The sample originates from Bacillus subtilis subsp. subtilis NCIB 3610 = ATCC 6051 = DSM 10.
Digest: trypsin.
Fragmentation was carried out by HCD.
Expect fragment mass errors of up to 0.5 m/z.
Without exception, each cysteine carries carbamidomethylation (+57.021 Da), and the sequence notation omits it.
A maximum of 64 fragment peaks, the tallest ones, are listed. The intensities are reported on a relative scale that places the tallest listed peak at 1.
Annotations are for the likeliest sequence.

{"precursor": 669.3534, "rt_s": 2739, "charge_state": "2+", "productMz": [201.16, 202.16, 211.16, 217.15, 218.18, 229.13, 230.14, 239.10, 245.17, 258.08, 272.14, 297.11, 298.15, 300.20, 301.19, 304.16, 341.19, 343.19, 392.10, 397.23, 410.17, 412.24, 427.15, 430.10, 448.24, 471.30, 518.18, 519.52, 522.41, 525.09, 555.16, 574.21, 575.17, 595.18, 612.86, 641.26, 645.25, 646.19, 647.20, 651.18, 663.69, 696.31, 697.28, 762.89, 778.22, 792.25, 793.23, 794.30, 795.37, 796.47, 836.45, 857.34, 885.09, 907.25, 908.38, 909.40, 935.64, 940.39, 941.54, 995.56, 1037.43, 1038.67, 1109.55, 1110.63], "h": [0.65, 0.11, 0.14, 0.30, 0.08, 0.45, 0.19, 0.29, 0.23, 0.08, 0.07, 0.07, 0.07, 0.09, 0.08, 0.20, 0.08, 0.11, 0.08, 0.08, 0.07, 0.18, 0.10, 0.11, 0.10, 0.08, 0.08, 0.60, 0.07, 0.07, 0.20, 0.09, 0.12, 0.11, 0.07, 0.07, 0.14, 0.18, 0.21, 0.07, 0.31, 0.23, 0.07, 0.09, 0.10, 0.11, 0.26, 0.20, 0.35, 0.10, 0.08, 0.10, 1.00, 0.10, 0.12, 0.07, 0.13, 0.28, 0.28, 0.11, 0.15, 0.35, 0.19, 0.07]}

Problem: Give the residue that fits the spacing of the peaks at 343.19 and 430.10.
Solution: The peaks are 86.91 apart, matching serine (S) with residue mass 87.03.

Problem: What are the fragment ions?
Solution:
201.16 → a_2
211.16 → b_2-H2O
229.13 → b_2
258.08 → y_2-H2O
343.19 → b_3
412.24 → b_4-H2O
430.10 → b_4
448.24 → y_4
525.09 → b_5-H2O
595.18 → y_5
696.31 → y_6
697.28 → y_6 isotope
795.37 → y_7
796.47 → y_7 isotope
908.38 → y_8
909.40 → y_8 isotope
995.56 → y_9
1109.55 → y_10
1110.63 → y_10 isotope

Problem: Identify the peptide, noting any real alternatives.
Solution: DINSLVTFTAEK
Conf.: 0.99

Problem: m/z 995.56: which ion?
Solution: At m/z 995.56 the ion is y_9, which denotes the last 9 residues (SLVTFTAEK), charge 1+.

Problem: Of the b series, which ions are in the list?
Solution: b2, b3 and b4.

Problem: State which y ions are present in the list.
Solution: y4, y5, y6, y7, y8, y9 and y10.